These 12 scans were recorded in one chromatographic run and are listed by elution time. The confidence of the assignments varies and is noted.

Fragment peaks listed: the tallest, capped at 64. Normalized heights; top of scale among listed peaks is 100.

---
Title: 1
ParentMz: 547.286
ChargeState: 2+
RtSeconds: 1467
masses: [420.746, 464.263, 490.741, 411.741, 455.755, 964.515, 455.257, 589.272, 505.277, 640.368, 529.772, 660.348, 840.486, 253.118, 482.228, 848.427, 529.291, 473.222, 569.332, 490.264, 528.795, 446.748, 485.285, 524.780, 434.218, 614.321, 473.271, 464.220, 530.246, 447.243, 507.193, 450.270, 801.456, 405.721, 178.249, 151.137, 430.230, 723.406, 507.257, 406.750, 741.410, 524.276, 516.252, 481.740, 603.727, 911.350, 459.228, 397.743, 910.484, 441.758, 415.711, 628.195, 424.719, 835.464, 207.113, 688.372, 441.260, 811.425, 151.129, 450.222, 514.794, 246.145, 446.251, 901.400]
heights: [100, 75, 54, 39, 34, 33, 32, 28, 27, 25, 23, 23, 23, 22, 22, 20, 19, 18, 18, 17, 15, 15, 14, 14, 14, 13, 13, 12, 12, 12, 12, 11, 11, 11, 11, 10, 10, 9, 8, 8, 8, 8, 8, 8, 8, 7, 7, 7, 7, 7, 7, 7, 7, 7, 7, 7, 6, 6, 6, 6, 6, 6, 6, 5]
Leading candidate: AREKESFNL
Estimated confidence: likely
Peaks accounted for:
y2 246.145
b4 485.285
b5 614.321
b7 848.427
b7 2+ 424.719
b8 2+ 481.740
b7-H2O 2+ 415.711
b8-NH3 2+ 473.222

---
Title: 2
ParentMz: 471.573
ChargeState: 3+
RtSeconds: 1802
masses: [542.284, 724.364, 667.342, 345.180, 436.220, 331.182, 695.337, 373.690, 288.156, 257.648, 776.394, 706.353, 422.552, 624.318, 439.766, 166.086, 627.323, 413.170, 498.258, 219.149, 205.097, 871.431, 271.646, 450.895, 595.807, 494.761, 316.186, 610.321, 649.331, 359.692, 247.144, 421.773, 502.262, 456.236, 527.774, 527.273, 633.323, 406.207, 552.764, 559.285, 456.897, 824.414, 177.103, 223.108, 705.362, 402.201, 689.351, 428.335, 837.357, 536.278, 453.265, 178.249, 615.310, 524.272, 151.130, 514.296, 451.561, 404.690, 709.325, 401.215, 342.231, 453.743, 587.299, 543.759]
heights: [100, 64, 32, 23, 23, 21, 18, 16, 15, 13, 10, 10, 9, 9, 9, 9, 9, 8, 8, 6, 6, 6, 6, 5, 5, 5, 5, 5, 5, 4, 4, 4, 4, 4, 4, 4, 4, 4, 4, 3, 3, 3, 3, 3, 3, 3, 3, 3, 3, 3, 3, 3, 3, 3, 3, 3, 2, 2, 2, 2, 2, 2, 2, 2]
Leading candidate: FRTHFGGGKTTGF
Estimated confidence: probable
PTMs: none
Chemical formula: C65H93N19O17
Monoisotopic mass: 1411.6997 Da
Species: Homo sapiens
Peaks accounted for:
y1 166.086
y2 223.108
y6 610.321
y7 667.342
y8 724.364
y9 871.431
y9 2+ 436.220
y12 2+ 633.323
y12 3+ 422.552
b4 542.284
b4 2+ 271.646
b5 689.351
b5 2+ 345.180
b6 2+ 373.690
b7 2+ 402.201
b9 2+ 494.761
b11 2+ 595.807
b12 2+ 624.318
y2-H2O 205.097
y7-H2O 649.331
y8-H2O 706.353
b4-H2O 524.272
b11-NH3 2+ 587.299
b12-H2O 2+ 615.310

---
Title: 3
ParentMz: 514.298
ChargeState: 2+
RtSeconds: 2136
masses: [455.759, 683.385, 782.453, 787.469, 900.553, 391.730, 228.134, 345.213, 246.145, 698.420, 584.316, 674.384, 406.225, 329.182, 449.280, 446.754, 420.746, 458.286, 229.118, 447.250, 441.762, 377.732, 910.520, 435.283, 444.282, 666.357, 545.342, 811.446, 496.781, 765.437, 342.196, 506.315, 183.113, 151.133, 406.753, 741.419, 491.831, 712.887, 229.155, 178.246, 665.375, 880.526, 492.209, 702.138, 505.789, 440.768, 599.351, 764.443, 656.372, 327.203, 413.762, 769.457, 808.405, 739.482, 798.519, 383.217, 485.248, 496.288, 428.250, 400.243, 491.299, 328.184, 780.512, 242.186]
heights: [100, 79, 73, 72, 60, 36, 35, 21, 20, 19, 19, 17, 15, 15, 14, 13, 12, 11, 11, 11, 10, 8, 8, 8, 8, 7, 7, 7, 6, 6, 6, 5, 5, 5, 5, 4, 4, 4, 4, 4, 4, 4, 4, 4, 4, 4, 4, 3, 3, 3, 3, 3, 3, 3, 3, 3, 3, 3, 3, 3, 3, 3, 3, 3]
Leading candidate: QRAEVVVQV
Estimated confidence: probable
PTMs: none
Chemical formula: C44H78N14O14
Monoisotopic mass: 1026.5822 Da
Species: Homo sapiens
Peaks accounted for:
y2 246.145
y3 345.213
y4 444.282
b4 485.248
b5 584.316
b6 683.385
b6 2+ 342.196
b7 782.453
b7 2+ 391.730
b8 910.520
b8 2+ 455.759
y2-H2O 228.134
y2-NH3 229.118
y3-H2O 327.203
y3-NH3 328.184
b6-H2O 665.375
b6-NH3 666.357
b7-H2O 764.443
b7-NH3 2+ 383.217
b8-H2O 2+ 446.754
b8-NH3 2+ 447.250
parent-NH3 2+ 505.789
Likely co-fragmented peptide: KLLERVSAI (2+, m/z 514.83): b2 242.186, y5 545.342, y6 674.384, b6 739.482, y7 787.469, y8 900.553

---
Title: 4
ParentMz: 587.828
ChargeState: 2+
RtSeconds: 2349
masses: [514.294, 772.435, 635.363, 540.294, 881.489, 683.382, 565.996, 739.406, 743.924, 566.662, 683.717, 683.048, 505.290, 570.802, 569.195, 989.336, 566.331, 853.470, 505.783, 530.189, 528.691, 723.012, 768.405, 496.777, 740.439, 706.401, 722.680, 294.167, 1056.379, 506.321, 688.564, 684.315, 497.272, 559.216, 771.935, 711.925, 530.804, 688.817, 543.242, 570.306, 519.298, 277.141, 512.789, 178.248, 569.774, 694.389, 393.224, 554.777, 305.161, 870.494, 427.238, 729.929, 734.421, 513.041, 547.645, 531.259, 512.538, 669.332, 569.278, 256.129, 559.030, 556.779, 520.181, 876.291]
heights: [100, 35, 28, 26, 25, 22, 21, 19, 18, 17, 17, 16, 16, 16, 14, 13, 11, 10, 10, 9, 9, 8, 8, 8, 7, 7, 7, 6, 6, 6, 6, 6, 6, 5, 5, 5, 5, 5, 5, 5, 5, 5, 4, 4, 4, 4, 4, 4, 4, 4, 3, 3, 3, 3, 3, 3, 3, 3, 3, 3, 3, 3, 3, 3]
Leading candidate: HRIVEAFRF
Estimated confidence: confident
PTMs: none
Chemical formula: C55H83N17O12
Monoisotopic mass: 1173.6407 Da
Peaks accounted for:
y4 540.294
y5 669.332
y6 768.405
y7 881.489
y8 2+ 519.298
b2 294.167
b4 506.321
b5 635.363
b6 706.401
b7 853.470
b7 2+ 427.238
b8 2+ 505.290
y2-NH3 305.161
b2-NH3 277.141
b8-NH3 2+ 496.777

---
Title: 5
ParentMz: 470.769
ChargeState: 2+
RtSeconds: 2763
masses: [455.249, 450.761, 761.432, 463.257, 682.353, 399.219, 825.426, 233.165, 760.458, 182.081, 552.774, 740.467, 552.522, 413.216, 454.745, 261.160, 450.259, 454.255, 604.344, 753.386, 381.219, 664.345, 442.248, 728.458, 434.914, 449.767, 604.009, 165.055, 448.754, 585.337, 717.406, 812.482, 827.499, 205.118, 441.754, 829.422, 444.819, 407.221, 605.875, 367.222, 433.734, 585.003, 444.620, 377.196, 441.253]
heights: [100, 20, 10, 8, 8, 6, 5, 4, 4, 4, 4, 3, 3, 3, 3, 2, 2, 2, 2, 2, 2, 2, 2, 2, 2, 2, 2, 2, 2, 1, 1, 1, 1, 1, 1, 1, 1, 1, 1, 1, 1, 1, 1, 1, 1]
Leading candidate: no confident match

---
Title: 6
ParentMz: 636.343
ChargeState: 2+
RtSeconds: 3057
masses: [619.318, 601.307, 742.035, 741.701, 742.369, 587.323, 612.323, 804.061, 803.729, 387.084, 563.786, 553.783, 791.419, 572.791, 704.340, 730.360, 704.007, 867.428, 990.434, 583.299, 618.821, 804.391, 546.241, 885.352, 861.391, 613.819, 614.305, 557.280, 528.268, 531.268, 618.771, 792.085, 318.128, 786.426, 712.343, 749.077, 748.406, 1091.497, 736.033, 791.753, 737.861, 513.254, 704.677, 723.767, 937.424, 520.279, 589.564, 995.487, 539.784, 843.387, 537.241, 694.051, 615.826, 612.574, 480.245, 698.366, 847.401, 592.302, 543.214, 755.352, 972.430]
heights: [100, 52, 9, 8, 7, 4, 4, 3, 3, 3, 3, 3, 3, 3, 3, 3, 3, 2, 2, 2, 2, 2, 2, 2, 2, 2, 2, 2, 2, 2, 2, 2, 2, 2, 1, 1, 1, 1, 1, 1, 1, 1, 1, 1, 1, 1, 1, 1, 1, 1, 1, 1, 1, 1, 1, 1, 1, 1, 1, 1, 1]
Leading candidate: unassigned

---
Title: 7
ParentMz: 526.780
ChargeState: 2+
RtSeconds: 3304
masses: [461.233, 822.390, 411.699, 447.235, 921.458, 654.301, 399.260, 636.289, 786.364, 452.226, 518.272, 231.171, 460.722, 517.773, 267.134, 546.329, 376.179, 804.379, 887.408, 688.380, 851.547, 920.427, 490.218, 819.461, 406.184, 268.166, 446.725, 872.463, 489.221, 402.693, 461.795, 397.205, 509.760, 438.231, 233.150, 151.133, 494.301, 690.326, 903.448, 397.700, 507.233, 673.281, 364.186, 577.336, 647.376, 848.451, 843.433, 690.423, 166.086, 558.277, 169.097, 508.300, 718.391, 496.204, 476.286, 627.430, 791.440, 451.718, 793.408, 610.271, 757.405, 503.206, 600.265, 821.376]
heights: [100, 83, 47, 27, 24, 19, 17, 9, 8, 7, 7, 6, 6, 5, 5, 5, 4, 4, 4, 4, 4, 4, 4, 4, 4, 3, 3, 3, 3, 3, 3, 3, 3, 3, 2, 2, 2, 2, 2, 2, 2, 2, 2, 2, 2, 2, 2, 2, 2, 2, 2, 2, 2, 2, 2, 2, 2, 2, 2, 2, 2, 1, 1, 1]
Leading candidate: QYHGPAPALV
Estimated confidence: likely
Peaks accounted for:
y2 231.171
y4 399.260
b6 654.301
b7 2+ 376.179
b8 822.390
b8 2+ 411.699
b6-H2O 636.289
b8-H2O 804.379
b8-H2O 2+ 402.693
parent-H2O 2+ 517.773
parent-NH3 2+ 518.272
int. PA 169.097
Likely co-fragmented peptide: KYLATLETL (2+, m/z 526.31): y2 233.150, b4 476.286, b5 577.336, b6 690.423, b7 819.461

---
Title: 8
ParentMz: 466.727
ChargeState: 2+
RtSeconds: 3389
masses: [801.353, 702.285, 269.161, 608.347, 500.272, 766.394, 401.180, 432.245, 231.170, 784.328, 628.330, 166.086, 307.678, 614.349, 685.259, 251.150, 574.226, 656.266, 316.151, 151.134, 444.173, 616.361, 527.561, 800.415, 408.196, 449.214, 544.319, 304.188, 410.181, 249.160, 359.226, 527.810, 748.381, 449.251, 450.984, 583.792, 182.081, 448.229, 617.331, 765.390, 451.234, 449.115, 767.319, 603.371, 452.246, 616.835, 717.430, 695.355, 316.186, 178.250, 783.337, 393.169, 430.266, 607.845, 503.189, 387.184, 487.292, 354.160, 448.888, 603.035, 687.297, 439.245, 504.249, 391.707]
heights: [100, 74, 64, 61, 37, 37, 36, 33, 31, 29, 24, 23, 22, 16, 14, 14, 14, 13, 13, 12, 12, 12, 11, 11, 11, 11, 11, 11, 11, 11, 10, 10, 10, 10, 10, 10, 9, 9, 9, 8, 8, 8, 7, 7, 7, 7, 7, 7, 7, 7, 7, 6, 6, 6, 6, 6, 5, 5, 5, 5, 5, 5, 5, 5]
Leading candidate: SWDNAQVI
Estimated confidence: possible
Other contenders: SWDNAQVL (possible)
The I/L forms fit the peaks equally well.
Peaks accounted for (top candidate):
y2 231.170
y3 359.226
y4 430.266
b4 503.189
b5 574.226
b6 702.285
b7 801.353
b6-NH3 685.259
b7-H2O 783.337
b7-NH3 784.328

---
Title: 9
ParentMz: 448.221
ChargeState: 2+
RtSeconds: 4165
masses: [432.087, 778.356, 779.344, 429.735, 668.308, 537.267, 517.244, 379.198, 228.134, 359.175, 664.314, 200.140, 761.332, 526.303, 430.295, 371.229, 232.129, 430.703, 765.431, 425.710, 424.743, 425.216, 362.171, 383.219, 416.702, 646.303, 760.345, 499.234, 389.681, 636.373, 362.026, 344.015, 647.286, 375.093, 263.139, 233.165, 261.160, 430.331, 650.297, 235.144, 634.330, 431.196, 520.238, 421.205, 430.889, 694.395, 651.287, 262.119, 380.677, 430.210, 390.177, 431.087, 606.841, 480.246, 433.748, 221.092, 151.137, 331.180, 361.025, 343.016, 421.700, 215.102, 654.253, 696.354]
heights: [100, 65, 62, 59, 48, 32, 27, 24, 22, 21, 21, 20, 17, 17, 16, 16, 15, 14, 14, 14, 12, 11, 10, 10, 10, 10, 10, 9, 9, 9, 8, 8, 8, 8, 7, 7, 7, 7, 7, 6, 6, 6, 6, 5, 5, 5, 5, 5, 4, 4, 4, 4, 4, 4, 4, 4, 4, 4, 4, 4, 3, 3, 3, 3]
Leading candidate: NLMGTFNV
Estimated confidence: confident
PTMs: none
Chemical formula: C39H62N10O12S
Monoisotopic mass: 894.4269 Da
Species: Homo sapiens
Peaks accounted for:
y2 232.129
y3 379.198
y4 480.246
y5 537.267
y6 668.308
b2 228.134
b3 359.175
b5 517.244
b6 664.314
b7 778.356
y2-NH3 215.102
y3-NH3 362.171
y5-NH3 520.238
y6-H2O 650.297
y6-NH3 651.287
b5-H2O 499.234
b6-H2O 646.303
b6-NH3 647.286
b7-H2O 760.345
b7-NH3 761.332
a2 200.140
a3 331.180
int. FN 262.119

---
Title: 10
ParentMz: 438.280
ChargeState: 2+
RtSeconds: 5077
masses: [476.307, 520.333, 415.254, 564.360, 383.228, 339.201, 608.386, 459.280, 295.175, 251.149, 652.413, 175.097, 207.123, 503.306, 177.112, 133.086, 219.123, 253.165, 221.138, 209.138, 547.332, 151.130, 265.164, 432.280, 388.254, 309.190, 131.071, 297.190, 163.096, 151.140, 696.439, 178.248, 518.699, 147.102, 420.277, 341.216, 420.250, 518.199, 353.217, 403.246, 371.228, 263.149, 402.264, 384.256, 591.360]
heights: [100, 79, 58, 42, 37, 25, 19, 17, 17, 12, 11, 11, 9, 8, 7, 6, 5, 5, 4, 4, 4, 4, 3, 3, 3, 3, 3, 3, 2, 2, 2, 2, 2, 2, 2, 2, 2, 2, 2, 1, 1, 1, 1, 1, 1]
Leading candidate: none found

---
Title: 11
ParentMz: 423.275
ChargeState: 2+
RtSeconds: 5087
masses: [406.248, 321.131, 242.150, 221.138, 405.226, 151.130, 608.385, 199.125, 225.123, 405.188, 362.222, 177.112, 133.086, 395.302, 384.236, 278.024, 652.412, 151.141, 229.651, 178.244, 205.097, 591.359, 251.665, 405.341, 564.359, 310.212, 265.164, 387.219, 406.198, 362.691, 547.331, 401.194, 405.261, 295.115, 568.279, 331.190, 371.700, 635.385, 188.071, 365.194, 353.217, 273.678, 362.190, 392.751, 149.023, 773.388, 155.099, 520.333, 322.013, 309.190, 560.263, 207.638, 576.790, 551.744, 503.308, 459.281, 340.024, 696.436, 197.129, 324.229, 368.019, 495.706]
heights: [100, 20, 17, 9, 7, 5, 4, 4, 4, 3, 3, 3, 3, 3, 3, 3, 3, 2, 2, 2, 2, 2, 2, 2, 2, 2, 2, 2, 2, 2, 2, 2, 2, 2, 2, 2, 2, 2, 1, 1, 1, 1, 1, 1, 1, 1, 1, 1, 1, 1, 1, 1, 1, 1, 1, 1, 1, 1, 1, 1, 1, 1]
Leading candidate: none found

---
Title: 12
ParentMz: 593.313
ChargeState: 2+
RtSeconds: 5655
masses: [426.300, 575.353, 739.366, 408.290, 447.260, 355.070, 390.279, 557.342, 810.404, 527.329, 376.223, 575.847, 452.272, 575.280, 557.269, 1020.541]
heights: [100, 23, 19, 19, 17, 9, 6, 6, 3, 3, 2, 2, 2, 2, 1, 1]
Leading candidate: IYADYIAPLF
Estimated confidence: probable
PTMs: none
Chemical formula: C60H84N10O15
Monoisotopic mass: 1184.6118 Da
Species: Homo sapiens
Peaks accounted for:
y3 376.223
y4 447.260
b6 739.366
b7 810.404
b9 1020.541

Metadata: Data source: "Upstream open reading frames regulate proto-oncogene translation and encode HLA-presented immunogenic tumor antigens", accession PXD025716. Sample organism: Homo sapiens. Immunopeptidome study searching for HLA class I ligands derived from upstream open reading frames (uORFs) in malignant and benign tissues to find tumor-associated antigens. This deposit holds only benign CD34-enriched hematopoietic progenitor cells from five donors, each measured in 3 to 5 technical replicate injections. Sample conditions: material: CD34-enriched hematopoietic progenitor cells from mobilized blood; clinical group: benign (no hematological malignancy); extract: HLA class I peptides (W6/32 immunoaffinity); method: nano-LC-MS/MS, Orbitrap Fusion Lumos, CID, positive. Which protease was used? None; the peptides were measured undigested. Spectra were acquired by CID fragmentation.